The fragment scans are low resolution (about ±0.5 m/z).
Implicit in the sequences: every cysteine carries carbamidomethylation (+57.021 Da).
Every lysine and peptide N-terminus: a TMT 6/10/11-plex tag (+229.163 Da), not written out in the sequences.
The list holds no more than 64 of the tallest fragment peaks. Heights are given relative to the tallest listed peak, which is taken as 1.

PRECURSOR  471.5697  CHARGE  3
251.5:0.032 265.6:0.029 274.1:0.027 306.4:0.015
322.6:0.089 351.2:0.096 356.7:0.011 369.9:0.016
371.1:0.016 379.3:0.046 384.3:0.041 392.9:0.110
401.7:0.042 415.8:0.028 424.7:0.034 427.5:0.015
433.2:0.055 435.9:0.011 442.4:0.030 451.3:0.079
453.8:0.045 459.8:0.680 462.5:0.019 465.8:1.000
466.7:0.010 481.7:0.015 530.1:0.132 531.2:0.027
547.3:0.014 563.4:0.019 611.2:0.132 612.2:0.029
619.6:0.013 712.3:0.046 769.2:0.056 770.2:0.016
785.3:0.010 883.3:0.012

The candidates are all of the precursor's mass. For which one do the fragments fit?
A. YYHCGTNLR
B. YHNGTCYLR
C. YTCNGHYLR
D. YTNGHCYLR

B, namely YHNGTCYLR.

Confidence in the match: firm
Peak labels: 265.6 -> b2^2, 322.6 -> b3^2, 351.2 -> b4^2, 392.9 -> b5-H2O^2 or b5-NH3^2, 401.7 -> b5^2, 451.3 -> y3, 465.8 -> precursor-H2O^3, 530.1 -> b2, 531.2 -> b2 M+1, 611.2 -> y4, 612.2 -> y4 M+1, 712.3 -> y5, 769.2 -> y6, 770.2 -> y6 M+1, 883.3 -> y7